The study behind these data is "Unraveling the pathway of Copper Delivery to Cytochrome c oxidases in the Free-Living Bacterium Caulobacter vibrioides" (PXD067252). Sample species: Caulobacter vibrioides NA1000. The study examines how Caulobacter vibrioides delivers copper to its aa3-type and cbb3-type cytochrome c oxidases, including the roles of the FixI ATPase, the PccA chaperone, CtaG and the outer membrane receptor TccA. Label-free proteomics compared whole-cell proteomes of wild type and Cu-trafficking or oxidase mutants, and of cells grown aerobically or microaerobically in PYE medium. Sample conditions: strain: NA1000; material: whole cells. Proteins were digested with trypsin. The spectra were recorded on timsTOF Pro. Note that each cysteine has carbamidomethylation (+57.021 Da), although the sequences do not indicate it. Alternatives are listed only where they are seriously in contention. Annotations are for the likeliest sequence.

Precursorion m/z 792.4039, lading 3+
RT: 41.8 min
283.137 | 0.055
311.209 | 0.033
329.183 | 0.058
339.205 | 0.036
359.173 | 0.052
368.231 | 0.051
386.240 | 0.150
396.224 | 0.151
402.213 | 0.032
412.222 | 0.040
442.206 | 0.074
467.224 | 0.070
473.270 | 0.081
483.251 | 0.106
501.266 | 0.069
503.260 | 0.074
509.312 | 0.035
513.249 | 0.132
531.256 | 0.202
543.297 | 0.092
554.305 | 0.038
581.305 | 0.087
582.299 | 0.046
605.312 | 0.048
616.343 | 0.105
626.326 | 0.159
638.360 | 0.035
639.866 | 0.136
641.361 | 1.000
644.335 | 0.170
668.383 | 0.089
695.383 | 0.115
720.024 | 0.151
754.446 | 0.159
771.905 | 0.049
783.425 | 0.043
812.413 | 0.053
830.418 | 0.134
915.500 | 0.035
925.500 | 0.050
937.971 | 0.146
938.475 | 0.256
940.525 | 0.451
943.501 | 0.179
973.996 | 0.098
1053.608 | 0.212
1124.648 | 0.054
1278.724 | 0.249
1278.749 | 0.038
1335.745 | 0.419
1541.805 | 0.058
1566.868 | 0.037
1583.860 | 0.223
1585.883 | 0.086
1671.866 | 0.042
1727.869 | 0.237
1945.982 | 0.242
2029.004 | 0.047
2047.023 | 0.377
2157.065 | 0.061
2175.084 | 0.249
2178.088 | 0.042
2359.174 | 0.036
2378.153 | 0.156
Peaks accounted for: 1541.805 = y14 | 1727.869 = y16 | 937.971 = y17^2+ | 1945.982 = y18 | 2047.023 = y19 | 2175.084 = y20 | 329.183 = b3 | 501.266 = b5 | 2029.004 = y19-18 | 2157.065 = y20-18 | 412.222 = b4-18 | 938.475 = y17^2+ iso1
Sequences that fit:
1. TVQTAFGEADNALVQLAADERR	very likely
PTMs: none
Formula: C100H163N31O36
Intensity explained: 22%
Backbone bonds with an ion: 6 of 21
Protein match: Outer membrane protein oprM (CCNA_03299, A0A0H3CB93)
Organism: Caulobacter vibrioides
Precursor neutral mass: 2374.190 Da
Looks chimeric with: TFGPGAIWIPASPAAK (2+, m/z 792.43): 386.240 = y4 | 473.270 = y5 | 531.256 = b6 | 641.361 = y7 | 754.446 = y8 | 830.418 = b8 | 940.525 = y9 | 943.501 = b9 | 1053.608 = y10 | 1124.648 = y11 | 1278.724 = y13 | 1335.745 = y14